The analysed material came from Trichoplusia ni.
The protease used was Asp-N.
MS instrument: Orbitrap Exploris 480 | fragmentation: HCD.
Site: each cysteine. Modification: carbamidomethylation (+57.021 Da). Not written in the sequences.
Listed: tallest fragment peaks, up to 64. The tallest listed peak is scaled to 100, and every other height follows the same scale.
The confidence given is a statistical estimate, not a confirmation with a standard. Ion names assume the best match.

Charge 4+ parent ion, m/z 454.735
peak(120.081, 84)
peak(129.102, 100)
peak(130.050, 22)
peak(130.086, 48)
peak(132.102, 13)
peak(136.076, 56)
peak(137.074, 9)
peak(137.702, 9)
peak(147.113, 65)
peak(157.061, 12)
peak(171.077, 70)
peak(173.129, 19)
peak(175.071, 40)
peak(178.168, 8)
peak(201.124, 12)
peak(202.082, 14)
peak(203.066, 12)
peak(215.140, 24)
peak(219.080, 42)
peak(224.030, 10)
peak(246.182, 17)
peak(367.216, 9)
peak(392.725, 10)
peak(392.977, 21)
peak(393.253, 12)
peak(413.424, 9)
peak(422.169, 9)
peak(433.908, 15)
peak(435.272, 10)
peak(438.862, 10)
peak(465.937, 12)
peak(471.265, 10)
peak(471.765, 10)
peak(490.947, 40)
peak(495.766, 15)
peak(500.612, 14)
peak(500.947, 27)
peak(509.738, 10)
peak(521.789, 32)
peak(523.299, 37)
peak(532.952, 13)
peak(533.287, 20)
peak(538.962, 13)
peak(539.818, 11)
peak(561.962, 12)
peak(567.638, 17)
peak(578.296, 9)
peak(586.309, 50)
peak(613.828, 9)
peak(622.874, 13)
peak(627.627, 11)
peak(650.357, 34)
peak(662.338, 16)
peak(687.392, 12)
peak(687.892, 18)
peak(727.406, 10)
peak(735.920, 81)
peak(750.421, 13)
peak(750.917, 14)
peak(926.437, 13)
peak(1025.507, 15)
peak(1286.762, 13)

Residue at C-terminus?
Lysine, written K.

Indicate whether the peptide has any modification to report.
No, none.

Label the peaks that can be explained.
| m/z | ion |
|---|---|
| 120.081 | F immonium |
| 129.102 | y1-H2O |
| 130.086 | y1-NH3 |
| 136.076 | Y immonium |
| 147.113 | y1 |
| 175.071 | a2 |
| 203.066 | b2 |
| 246.182 | y2 |
| 393.253 | y3 |
| 433.908 | y11+++ |
| 471.265 | y8++ |
| 471.765 | y8++ 13C |
| 500.612 | y13+++ |
| 521.789 | y9++ |
| 567.638 | y15+++ |
| 586.309 | y10++ |
| 650.357 | y11++ |
| 750.421 | y13++ |
| 750.917 | y13++ 13C |

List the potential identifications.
{"DSNSLKETARGTYFVK": "99%"}

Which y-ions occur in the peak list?
y1, y2, y3, y8, y9, y10, y11, y13 and y15.